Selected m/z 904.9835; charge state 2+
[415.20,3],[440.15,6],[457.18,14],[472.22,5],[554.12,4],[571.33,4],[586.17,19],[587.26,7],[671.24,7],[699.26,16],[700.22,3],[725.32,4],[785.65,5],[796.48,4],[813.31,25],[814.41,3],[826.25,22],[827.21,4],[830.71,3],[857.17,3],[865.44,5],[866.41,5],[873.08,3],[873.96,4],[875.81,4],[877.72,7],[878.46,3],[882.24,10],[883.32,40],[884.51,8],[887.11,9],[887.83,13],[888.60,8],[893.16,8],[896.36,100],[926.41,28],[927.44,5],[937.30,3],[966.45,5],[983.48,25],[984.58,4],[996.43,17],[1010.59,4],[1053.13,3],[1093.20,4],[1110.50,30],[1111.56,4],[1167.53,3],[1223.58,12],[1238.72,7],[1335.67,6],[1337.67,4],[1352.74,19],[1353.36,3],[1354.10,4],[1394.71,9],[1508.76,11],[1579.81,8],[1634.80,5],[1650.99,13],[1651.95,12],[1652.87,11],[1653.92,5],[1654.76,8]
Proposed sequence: (tmt)-ANGNINLGPSANPNAR
Estimated probability: 0.99
Mods: a TMT 6/10/11-plex tag on the N-terminus
Chemical formula: C72[13C]4H126N25[15N]O25
Explained intensity: 75%
Backbone bonds with an ion: 12 of 15
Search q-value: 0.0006
Neutral mass: 1807.952 Da
Peak annotations: b2+ at 415.20, y4-NH3+ at 440.15, y4+ at 457.18, b3+ at 472.22, y5-NH3+ at 554.12, y5+ at 571.33, b4+ at 586.17, b4+ isotope at 587.26, a5+ at 671.24, b5+ at 699.26, b5+ isotope at 700.22, b6-NH3+ at 796.48, b6+ at 813.31, b6+ isotope at 814.41, y8+ at 826.25, y8+ isotope at 827.21, y9-H2O+ at 865.44, y9-NH3+ at 866.41, y9+ at 883.32, y9+ isotope at 884.51, prec-H2O++ at 896.36, b7+ at 926.41, b7+ isotope at 927.44, b8-NH3+ at 966.45, b8+ at 983.48, b8+ isotope at 984.58, y10+ at 996.43, y11+ at 1110.50, y11+ isotope at 1111.56, b10+ at 1167.53, y12+ at 1223.58, b11+ at 1238.72, b12-NH3+ at 1335.67, y13+ at 1337.67, b12+ at 1352.74, y14+ at 1394.71, y15+ at 1508.76, b15+ at 1634.80

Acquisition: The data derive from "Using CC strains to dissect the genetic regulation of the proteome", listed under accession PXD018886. Material from Mus musculus was analysed. Recorded for this sample: material: liver; strain: Collaborative Cross inbred strains (mixed); mixed: 10 Collaborative Cross mice of both sexes plus pooled reference channel. The proteins had been digested by trypsin. Mass spectrometer Orbitrap Fusion Lumos, fragmentation CID. Low-resolution MS/MS; allow 0.5 m/z on fragment masses.